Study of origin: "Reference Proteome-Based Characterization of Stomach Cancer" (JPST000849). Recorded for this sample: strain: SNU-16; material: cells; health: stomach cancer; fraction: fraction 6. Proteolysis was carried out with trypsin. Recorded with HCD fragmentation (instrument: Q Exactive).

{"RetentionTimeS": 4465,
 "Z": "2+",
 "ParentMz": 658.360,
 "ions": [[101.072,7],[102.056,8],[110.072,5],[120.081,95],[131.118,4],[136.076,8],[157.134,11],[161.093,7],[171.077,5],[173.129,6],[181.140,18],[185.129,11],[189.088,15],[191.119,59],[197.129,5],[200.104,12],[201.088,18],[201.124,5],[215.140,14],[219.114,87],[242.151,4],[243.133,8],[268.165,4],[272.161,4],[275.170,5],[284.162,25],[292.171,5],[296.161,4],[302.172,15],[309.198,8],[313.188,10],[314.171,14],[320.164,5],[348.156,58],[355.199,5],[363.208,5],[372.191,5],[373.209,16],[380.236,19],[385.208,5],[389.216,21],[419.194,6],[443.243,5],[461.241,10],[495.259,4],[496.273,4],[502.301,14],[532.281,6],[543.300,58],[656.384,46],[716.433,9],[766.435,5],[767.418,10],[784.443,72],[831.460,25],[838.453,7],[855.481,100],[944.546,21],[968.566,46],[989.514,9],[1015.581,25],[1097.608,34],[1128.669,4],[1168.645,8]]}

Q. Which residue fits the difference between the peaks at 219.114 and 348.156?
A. Spacing 129.042 -> glutamate (E), residue mass 129.043.

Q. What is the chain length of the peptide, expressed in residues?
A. The peptide has 11 residues.

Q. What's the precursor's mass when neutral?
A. The value is 1314.705 Da, the product of (m/z − 1.00728) and 2.

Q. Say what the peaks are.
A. 181.140 [y1 +R(+6)]; 309.198 [y2 +Q]; 380.236 [y3 +A]; 543.300 [y4 +Y]; 656.384 [y5 +I]; 784.443 [y6 +Q]; 855.481 [y7 +A]; 968.566 [y8 +L]; 1097.608 [y9 +E]; 1168.645 [y10 +A]; 219.114 [b2 +FA]; 348.156 [b3 +E]; 461.241 [b4 +L]; 532.281 [b5 +A]; 292.171 [y2-NH3]; 363.208 [y3-NH3]; 767.418 [y6-NH3]; 838.453 [y7-NH3]; 989.514 [b9-H2O]; 191.119 [a2]; 320.164 [a3]; 157.134 [internal-LA-CO]; 185.129 [internal-LA]; 200.104 [internal-AQ]; 201.088 [internal-AE]; 215.140 [internal-EL-CO]; 242.151 [internal-QI]; 243.133 [internal-EL]; 296.161 [internal-AEL-H2O]; 313.188 [internal-LAQ]; 314.171 [internal-AEL]; 385.208 [internal-AELA]; 101.072 [imm. Q]; 102.056 [imm. E]; 120.081 [imm. F]; 136.076 [imm. Y]

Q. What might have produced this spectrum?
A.
1) FAELAQIYAQR(+6) - 99%